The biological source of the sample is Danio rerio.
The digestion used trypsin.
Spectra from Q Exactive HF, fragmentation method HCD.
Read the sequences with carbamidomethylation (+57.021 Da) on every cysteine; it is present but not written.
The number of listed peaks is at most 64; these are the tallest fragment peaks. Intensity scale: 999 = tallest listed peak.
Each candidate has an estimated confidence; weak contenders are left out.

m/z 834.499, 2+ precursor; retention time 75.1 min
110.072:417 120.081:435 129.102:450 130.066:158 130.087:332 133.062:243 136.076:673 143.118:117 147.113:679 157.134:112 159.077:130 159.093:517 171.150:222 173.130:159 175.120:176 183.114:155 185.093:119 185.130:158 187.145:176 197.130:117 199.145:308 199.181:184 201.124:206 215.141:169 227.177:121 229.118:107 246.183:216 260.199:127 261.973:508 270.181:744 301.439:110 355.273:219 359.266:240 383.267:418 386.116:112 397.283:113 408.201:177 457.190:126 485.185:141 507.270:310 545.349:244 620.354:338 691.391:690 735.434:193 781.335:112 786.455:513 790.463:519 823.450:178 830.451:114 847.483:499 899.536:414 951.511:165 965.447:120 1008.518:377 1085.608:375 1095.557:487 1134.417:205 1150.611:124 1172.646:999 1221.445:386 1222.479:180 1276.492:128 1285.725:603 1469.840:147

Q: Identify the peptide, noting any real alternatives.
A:
1) VVAIISWIGSRPELK [99%]

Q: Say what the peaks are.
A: 129.102: y1-H2O, 130.087: y1-NH3, 147.113: y1, 159.093: Imm-W, 171.150: a2, 199.145: b2, 260.199: y2, 270.181: b3, 355.273: a4, 383.267: b4, 397.283: internal-VAII, 691.391: y12-NH3^2, 735.434: y13^2, 786.455: y7, 899.536: y8, 1085.608: y9, 1172.646: y10, 1285.725: y11, 1469.840: y13

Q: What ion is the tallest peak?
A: The m/z 1172.646 peak is y10, meaning the last 10 residues (SWIGSRPELK), charge 1+.

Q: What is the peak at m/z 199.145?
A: The peak at m/z 199.145 is the ion b2, which here means the first 2 residues (VV), charge 1+.

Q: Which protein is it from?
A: Aminoacylase-1 isoform X1 (acy1, A0AC58IDX9), residues 78 to 92 (other genes whose proteins hold it: 1).

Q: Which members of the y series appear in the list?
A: y1, y2, y7, y8, y9, y10, y11 and y13.